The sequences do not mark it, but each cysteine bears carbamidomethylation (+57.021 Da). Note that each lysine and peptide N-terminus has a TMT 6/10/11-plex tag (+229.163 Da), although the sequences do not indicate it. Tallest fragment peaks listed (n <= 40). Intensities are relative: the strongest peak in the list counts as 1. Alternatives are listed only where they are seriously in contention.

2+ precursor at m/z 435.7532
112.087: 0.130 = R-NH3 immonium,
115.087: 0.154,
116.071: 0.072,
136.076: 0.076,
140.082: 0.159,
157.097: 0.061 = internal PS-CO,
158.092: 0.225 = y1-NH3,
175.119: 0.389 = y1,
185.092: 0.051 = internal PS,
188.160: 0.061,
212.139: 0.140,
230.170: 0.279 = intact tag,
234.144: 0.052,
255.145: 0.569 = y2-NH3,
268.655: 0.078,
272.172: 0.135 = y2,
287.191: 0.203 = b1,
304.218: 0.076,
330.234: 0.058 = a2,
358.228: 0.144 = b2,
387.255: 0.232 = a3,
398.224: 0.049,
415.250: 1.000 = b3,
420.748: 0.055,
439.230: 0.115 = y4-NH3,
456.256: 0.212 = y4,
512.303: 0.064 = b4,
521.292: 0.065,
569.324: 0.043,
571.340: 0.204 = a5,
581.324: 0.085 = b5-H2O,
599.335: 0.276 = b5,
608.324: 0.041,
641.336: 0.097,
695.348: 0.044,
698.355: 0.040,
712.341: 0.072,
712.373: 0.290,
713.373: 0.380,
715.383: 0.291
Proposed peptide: GAGPSPR
Reliability: 99%
Elemental formula: C34[13C]4H64N11[15N]O11
Theoretical neutral mass: 869.4922 Da
Mass error: -0.4 ppm
Share of listed intensity explained: 66%
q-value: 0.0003
Taxon: Homo sapiens
Residues the ladder does not order: none

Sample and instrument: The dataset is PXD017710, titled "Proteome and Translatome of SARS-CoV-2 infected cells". Sample source (organism): Homo sapiens. The sample: run type: fraction series; material: cells; fraction: 2. The proteins underwent trypsin digestion. Instrument: Q Exactive HF, HCD.